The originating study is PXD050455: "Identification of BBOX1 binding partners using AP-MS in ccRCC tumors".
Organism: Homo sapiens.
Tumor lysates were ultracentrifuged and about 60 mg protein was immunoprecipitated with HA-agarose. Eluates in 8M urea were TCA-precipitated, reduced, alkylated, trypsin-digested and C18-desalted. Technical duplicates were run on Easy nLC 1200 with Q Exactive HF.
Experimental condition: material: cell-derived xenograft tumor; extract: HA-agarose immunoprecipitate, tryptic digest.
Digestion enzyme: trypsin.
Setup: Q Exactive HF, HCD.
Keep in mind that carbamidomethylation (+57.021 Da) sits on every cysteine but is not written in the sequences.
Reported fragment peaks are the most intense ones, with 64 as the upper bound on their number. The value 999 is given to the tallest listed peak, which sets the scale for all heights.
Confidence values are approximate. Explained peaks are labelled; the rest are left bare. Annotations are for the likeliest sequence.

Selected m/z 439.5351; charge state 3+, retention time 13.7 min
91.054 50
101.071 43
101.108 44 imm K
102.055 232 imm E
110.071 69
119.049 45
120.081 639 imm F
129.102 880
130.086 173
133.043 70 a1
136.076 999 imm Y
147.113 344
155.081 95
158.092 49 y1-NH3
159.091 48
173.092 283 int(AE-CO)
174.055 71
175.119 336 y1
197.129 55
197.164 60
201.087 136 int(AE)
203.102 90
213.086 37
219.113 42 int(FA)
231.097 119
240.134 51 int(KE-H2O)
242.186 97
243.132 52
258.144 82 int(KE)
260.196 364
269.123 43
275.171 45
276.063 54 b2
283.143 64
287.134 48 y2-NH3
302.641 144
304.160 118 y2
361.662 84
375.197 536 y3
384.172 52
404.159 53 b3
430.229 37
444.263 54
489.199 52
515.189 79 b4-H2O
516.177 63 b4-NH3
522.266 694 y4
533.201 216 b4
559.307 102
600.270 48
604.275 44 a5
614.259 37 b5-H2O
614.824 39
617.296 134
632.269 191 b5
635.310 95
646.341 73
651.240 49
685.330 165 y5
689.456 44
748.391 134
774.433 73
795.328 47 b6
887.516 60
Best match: CN(+0.98)KEVYFAER, near certain
PTMs: deamidation on N2
Theoretical neutral mass: 1315.5867 Da
Share of listed intensity explained: 56%
Backbone bonds with an ion: 8 of 9
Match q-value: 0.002
From protein: Cysteine-rich protein 1 (CRIP1, P50238)
Residues: 7-16
Observed mass: 1315.583 Da
Residues the ladder does not order: C1-N2